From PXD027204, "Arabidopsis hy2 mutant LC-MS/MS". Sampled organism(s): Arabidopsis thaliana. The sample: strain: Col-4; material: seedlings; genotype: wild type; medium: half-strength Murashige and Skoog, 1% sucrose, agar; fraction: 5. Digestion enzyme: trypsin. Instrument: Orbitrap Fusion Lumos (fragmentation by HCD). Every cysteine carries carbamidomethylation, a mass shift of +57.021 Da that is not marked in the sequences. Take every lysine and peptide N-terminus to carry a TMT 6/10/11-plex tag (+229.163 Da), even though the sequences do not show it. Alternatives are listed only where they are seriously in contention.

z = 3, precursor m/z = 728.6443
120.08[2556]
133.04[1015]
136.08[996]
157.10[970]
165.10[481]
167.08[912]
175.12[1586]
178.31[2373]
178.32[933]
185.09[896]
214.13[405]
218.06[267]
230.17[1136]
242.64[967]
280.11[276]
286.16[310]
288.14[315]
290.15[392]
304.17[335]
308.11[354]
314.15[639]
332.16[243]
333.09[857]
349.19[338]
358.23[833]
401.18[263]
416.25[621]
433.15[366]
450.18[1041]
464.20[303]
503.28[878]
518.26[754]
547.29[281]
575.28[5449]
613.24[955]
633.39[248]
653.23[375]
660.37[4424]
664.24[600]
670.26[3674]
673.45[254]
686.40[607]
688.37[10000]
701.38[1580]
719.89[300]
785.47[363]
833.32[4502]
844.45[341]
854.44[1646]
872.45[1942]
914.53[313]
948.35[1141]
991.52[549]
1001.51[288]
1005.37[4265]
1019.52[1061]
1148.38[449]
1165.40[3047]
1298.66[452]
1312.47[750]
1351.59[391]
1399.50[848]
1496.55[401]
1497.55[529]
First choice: QCGLPSFCGDYGYCDR (prob. 99%)
Elemental formula: C89[13C]4H135N24[15N]O30S3; Calculated mass: 2182.9073 Da; Precursor mass error: +1.7 ppm; Matched intensity: 84%; Bonds covered: 15 of 15; Neutral mass: 2182.911 Da
Annotation: 120.08 = imm(F); 133.04 = imm(C(cam)); 136.08 = imm(Y); 157.10 = int PS-CO; 167.08 = int PS-H2O; 175.12 = y1; 185.09 = int PS; 218.06 = int CG; 230.17 = tag ion; 280.11 = int FC-CO; 290.15 = y2; 308.11 = int FC; 314.15 = int PSF-H2O; 332.16 = int PSF; 333.09 = int CGD; 358.23 = b1; 433.15 = y3-NH3; 450.18 = y3; 518.26 = b2; 547.29 = a3; 575.28 = b3; 613.24 = y4; 653.23 = y5-NH3; 660.37 = a4; 664.24 = int PSFCGD; 670.26 = y5; 688.37 = b4; 833.32 = y6; 844.45 = a6; 854.44 = b6-H2O; 872.45 = b6; 948.35 = y7; 991.52 = a7; 1001.51 = b7-H2O; 1005.37 = y8; 1019.52 = b7; 1148.38 = y9-NH3; 1165.40 = y9; 1312.47 = y10; 1351.59 = b10; 1399.50 = y11; 1496.55 = y12; 1497.55 = y12 isotope